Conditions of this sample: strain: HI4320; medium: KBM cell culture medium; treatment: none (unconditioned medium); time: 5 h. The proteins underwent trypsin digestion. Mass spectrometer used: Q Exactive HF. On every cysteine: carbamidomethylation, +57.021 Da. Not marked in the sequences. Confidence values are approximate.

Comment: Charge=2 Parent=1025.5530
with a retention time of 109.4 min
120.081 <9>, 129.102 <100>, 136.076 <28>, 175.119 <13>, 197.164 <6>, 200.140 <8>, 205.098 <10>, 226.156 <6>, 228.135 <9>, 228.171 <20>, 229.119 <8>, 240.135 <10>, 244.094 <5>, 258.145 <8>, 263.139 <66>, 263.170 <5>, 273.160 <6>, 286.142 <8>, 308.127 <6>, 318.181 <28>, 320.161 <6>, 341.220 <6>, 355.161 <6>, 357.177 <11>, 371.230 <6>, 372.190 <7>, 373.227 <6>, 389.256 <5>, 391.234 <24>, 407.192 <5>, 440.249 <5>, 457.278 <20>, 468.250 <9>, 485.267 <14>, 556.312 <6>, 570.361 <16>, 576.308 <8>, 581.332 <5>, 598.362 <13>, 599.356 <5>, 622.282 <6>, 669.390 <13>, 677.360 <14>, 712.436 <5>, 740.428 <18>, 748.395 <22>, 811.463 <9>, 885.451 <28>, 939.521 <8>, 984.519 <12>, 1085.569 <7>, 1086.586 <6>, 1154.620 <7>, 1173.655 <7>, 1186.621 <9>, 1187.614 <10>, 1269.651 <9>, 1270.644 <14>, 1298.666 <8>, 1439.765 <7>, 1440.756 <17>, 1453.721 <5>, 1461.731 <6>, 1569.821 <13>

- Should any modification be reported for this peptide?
  None.

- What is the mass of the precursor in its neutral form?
  2049.091 Da, from (m/z − 1.00728) × 2.

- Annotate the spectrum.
  * 263.139 = y2
* 391.234 = y3
* 258.145 = b2
* 372.190 = b3
* 485.267 = b4
* 598.362 = b5
* 669.390 = b6
* 740.428 = b7
* 811.463 = b8
* 939.521 = b9
* 1154.620 = b12
* 1298.666 = b14
* 1461.731 = b15
* 240.135 = b2-H2O
* 355.161 = b3-NH3
* 468.250 = b4-NH3
* 581.332 = b5-NH3
* 457.278 = a4
* 570.361 = a5
* 712.436 = a7
* 320.161 = GYV internal
* 341.220 = NII internal
* 357.177 = ENI internal
* 407.192 = SGYV internal
* 120.081 = immonium F
* 136.076 = immonium Y

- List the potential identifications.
  KENIIAAAQSGASGYVVKPF 0.99

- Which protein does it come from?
  Chemotaxis protein CheY (cheY, B4EYP7, Proteus mirabilis), residues 92 to 111.